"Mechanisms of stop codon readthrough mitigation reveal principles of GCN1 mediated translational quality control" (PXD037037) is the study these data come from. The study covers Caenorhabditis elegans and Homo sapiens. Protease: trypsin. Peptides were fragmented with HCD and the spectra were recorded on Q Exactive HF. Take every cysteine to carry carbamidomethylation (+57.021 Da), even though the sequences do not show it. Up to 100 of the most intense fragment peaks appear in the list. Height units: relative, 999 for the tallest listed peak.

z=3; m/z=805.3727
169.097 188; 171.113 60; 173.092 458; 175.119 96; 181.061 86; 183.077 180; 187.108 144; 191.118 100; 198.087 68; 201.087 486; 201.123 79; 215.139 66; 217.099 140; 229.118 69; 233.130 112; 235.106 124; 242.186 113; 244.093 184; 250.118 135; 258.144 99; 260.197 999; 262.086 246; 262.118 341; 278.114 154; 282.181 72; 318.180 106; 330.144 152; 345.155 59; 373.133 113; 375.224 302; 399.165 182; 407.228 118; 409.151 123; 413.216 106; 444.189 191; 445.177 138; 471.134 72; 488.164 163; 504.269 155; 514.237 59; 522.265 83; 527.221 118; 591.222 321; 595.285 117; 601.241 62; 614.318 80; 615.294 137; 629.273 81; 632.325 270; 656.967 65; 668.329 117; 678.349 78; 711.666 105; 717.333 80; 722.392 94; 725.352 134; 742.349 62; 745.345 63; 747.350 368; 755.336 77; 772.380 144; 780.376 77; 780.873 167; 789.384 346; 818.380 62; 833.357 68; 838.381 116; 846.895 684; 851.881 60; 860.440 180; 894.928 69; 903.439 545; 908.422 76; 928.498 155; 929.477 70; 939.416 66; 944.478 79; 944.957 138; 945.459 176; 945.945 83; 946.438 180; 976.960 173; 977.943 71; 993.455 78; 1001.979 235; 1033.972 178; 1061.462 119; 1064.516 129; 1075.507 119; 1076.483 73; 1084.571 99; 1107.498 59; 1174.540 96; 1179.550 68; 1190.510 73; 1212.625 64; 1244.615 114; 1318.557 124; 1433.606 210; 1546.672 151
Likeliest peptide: EAFNM(+15.99)IDQNRDGFIDQEDLK
P(correct): 99%
Mass error: +4.4 ppm
Share of listed intensity explained: 63%
Cleavages seen: 16 of 19
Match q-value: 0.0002
Protein: Myosin regulatory light chain (mlc-4, Q09510)
Observed mass: 2413.096 Da
Fragment assignments:
a2	173.092
b2-H2O	183.077
b2	201.087
ID-CO internal	201.123
ID internal	229.118
y2-H2O	242.186
DQ internal	244.093
y2	260.197
NM(+15.99) internal	262.086
FN internal	262.118
GFI internal	318.180
b3-H2O	330.144
DQE internal	373.133
y3	375.224
FNM(+15.99) internal	409.151
b4-H2O	444.189
b4-NH3	445.177
DQED internal	488.164
y4	504.269
DQNR internal	514.237
b5-H2O	591.222
y5-H2O	614.318
y5-NH3	615.294
y5	632.325
y11²⁺	668.329
y12²⁺	725.352
y6	747.350
y13-H2O²⁺	780.376
y13-NH3²⁺	780.873
y13²⁺	789.384
y14-NH3²⁺	838.381
y14²⁺	846.895
y7	860.440
y15-NH3²⁺	894.928
y15²⁺	903.439
y16-CH4SO²⁺	944.957
y16-CH4SO²⁺+i	945.459
y16²⁺	976.960
y17-CH4SO²⁺	1001.979
y17²⁺	1033.972
y9	1064.516
y18-CH4SO²⁺	1075.507
y18²⁺	1107.498
y10	1179.550